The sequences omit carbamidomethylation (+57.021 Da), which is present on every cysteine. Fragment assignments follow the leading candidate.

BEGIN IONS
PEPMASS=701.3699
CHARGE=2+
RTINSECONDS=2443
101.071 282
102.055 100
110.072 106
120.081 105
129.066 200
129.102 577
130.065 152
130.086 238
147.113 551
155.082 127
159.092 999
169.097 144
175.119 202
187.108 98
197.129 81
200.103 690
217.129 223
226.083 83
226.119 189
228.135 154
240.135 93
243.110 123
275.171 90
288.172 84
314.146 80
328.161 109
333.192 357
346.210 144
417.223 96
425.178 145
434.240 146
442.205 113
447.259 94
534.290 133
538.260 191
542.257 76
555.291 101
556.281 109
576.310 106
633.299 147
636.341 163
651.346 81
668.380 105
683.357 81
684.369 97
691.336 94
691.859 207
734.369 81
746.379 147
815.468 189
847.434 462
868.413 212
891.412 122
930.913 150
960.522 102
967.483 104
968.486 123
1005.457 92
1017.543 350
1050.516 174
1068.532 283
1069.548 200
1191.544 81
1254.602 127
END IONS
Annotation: 159.09 -> imm. W, 129.10 -> y1-H2O, 147.11 -> y1, 333.19 -> y2, 1068.53 -> b9, 130.09 -> y1-NH3, 868.41 -> b7, 691.86 -> precursor-H2O²⁺, 1050.52 -> b9-H2O, 636.34 -> y10²⁺, 434.24 -> y3, 1254.60 -> b10, 968.49 -> b8 iso1, 967.48 -> b8, 102.06 -> a1
Best match: ELRPNEEVTWK isolated at M+1
Confidence in the match: moderate, 80%
Other candidates: none of these (very weak, 20%)

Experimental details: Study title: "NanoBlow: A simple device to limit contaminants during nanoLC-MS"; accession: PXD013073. Species: Mus musculus. Experimental condition: material: brain tryptic digest; dose: 100 ng peptide injected. The proteins had been digested by trypsin. Setup: Q Exactive, HCD.